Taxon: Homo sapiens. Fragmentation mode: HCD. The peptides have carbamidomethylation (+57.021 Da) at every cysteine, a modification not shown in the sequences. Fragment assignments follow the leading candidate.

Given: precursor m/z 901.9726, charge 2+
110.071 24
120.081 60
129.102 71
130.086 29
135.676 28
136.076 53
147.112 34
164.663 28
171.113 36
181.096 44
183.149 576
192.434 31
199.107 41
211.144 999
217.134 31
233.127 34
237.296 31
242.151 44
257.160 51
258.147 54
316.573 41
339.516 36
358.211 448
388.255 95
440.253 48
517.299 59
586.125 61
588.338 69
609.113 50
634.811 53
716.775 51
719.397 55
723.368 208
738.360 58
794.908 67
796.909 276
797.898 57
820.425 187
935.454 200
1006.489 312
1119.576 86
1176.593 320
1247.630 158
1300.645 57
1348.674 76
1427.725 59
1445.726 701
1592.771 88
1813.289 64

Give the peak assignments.
b2+ (211.144); y14+ (1445.726); a2+ (183.149); b3+ (358.211); y11+ (1176.593); y9+ (1006.489); y15++ (796.909); y14++ (723.368); y8+ (935.454); y7+ (820.425); y12+ (1247.630); y3+ (388.255); y10+ (1119.576); y13+ (1348.674); y1-H2O+ (129.102); y5+ (588.338); imm(F) (120.081); y14-H2O+ (1427.725); y4+ (517.299); y2-NH3+ (258.147); y2-H2O+ (257.160); internal PTAGL (440.253); internal PT-H2O (181.096); internal LQ (242.151); internal PT (199.107); internal GL (171.113); y1+ (147.112); y1-NH3+ (130.086)

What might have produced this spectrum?
PLFPTAGLADMTAELQK
Match confidence: almost certain, 99%

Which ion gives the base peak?
Assignment for m/z 211.144: b2+, i.e. the first 2 residues (PL), charge 1+.

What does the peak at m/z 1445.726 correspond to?
Assignment for m/z 1445.726: y14+, i.e. the last 14 residues (PTAGLADMTAELQK), charge 1+.

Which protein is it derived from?
Signal-transducing adaptor protein 2 (STAP2, Q9UGK3), residues 377 to 393.

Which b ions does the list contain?
b2 and b3.